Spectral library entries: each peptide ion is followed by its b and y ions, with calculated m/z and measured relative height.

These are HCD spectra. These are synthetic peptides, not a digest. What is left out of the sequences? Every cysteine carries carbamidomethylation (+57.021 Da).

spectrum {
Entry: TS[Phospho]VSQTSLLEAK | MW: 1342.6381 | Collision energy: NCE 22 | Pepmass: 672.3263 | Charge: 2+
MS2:
147.113/900 = y1
218.150/3000 = y2
269.053/1899 = b2
347.193/2800 = y3
368.122/1300 = b3
455.154/500 = b4
460.277/2000 = y4
488.769/400 = y9^2
538.303/300 = y10^2
573.361/1200 = y5
583.212/700 = b5
621.802/200 = y11^2
660.393/3701 = y6
761.440/5898 = y7
889.499/3000 = y8
976.531/10000 = y9
997.460/300 = b9
1075.599/2300 = y10
1126.503/600 = b10
1197.540/200 = b11
}

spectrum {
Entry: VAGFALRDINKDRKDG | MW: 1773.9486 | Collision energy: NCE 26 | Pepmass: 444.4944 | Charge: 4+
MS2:
171.113/900 = b2
191.066/200 = y2
359.696/300 = y6^2
416.717/200 = y7^2
467.592/100 = y12^3
473.259/800 = y8^2
475.262/200 = y4
516.615/1000 = y13^3
535.622/8198 = y14^3
559.301/10000 = y15^3
590.289/400 = y5
608.823/200 = y10^2
665.365/500 = y11^2
700.884/1500 = y12^2
718.384/200 = y6
774.418/400 = y13^2
802.929/600 = y14^2
832.427/200 = y7
}

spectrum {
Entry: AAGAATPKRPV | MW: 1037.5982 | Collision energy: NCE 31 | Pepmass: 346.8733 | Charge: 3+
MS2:
143.081/2100 = b2
200.103/3101 = b3
215.139/400 = y2
271.140/500 = b4
298.698/3000 = y5^2
349.221/1300 = y6^2
371.240/500 = y3
420.259/500 = y8^2
448.769/3201 = y9^2
484.288/1700 = y10^2
499.335/600 = y4
596.388/10000 = y5
697.436/2000 = y6
768.473/1500 = y7
}

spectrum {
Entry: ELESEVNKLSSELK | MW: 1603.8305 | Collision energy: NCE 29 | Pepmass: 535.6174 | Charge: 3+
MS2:
147.113/900 = y1
243.134/700 = b2
260.197/1899 = y2
282.155/200 = y5^2
402.745/600 = y7^2
459.766/1801 = y8^2
476.271/1000 = y4
509.301/2700 = y9^2
563.304/3401 = y5
573.822/2000 = y10^2
617.338/10000 = y11^2
676.388/1801 = y6
681.859/7500 = y12^2
738.401/500 = y13^2
804.483/700 = y7
918.525/1100 = y8
1017.594/500 = y9
}

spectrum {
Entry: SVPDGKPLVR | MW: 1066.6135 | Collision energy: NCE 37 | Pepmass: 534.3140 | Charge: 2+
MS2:
175.119/2500 = y1
187.108/1000 = b2
274.187/200 = y2
335.224/600 = y6^2
387.271/300 = y3
392.737/1200 = y7^2
441.264/5898 = y8^2
484.324/10000 = y4
612.419/700 = y5
669.441/7002 = y6
784.468/5200 = y7
794.441/200 = b8
881.520/7100 = y8
}

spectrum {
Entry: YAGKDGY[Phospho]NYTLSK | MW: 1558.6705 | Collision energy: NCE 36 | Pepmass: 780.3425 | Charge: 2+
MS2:
147.113/3401 = y1
234.145/10000 = y2
235.108/2900 = b2
292.129/600 = b3
347.229/3501 = y3
420.224/600 = b4
448.277/2900 = y4
475.176/200 = b8^2
535.251/1400 = b5
556.708/200 = b9^2
592.273/100 = b6
607.232/400 = b10^2
611.340/1200 = y5
634.782/1500 = y10^2
663.292/3000 = y11^2
698.811/1500 = y12^2
725.383/1000 = y6
835.302/1000 = b7
949.345/1600 = b8
968.412/200 = y7
1025.434/3201 = y8
1112.408/500 = b9
1140.461/3999 = y9
1213.456/600 = b10
1268.556/200 = y10
1325.577/1000 = y11
1326.540/400 = b11
1396.614/200 = y12
}

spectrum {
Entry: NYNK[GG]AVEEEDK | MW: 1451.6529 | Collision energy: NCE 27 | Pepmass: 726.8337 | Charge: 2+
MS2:
147.113/1000 = y1
262.140/2500 = y2
278.114/3799 = b2
391.182/1500 = y3
392.156/1000 = b3
520.225/2900 = y4
531.259/900 = y8^2
588.281/4600 = y9^2
634.294/2000 = b4
649.268/6001 = y5
669.812/8398 = y10^2
705.331/1300 = b5
748.336/5098 = y6
804.400/1600 = b6
819.373/10000 = y7
933.442/700 = b7
1061.511/3999 = y8
1062.485/1700 = b8
1175.554/6401 = y9
1191.528/600 = b9
1306.555/400 = b10
1338.617/100 = y10
}

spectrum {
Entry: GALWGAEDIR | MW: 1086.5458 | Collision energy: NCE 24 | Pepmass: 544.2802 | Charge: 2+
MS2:
129.066/100 = b2
175.119/200 = y1
242.150/1899 = b3
288.203/1400 = y2
403.230/300 = y3
423.709/2800 = y7^2
428.229/1500 = b4
480.251/1600 = y8^2
485.251/400 = b5
532.273/700 = y4
556.288/200 = b6
603.310/1200 = y5
660.331/10000 = y6
846.410/5000 = y7
959.495/300 = y8
}

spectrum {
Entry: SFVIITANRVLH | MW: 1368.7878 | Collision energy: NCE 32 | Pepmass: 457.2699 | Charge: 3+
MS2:
156.077/5400 = y1
235.108/6001 = b2
269.161/700 = y2
334.176/1300 = b3
355.209/500 = y6^2
368.229/200 = y3
405.733/2800 = y7^2
447.260/100 = b4
462.275/4700 = y8^2
518.817/2600 = y9^2
524.330/300 = y4
568.351/1500 = y10^2
638.373/1300 = y5
709.410/3000 = y6
810.458/10000 = y7
923.542/5498 = y8
1036.626/300 = y9
}